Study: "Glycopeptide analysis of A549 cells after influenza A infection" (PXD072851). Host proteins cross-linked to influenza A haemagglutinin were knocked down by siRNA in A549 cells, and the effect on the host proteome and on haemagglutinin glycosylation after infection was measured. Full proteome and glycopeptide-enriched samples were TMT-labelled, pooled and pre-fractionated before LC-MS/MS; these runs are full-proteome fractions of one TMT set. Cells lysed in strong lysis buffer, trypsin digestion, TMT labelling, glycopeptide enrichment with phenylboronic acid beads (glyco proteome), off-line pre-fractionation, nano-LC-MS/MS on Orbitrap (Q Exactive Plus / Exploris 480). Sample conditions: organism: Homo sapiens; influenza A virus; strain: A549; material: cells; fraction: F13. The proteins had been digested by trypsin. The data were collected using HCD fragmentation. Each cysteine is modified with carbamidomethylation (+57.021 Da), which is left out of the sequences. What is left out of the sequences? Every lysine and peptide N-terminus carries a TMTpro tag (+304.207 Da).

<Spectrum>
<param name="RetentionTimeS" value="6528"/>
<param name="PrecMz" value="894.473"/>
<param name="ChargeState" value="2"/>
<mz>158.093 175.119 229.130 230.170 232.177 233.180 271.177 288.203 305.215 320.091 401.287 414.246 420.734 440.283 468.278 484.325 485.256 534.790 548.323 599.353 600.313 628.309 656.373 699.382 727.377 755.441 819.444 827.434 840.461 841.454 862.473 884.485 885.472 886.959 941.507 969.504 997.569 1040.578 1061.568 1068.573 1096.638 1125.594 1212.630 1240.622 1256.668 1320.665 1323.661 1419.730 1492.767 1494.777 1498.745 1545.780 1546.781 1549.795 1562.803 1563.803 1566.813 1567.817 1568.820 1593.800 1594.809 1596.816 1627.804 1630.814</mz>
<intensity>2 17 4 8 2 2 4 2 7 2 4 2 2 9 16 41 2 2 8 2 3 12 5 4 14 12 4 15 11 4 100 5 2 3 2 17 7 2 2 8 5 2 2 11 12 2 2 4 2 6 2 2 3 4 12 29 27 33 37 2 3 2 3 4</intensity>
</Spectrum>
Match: YCVLEVGDM(ox)LLR (outside chance) / YCVLEVGDM(ox)ILR (outside chance) / YCVIEVGDM(ox)ILR (outside chance)
Mass alone cannot separate the I and L versions.
Neutral mass: 1786.931 Da
Fragment ions under the best match: {"p-CH4SO^2": 862.47, "y4-CH4SO": 484.33, "y1": 175.12, "b5": 969.50, "b1": 468.28, "b3": 727.38, "y11-CH4SO": 1256.67, "y7-CH4SO": 755.44, "b2": 628.31, "b8": 1240.62, "b4": 840.46, "a1": 440.28, "b6": 1068.57, "y4": 548.32, "y9-CH4SO": 997.57, "whole tag": 305.22, "y10-CH4SO": 1096.64, "y8-CH4SO": 884.49, "y6-CH4SO": 656.37, "a3": 699.38, "y3": 401.29, "y2-NH3": 271.18, "y7": 819.44, "a2": 600.31, "a5": 941.51, "a6": 1040.58, "b7": 1125.59, "y11": 1320.67, "y1-NH3": 158.09, "y2": 288.20, "internal-GDM(ox)": 320.09, "p-H2O^2": 885.47, "a8": 1212.63, "y9": 1061.57, "b9-CH4SO": 1323.66, "y5-CH4SO": 599.35}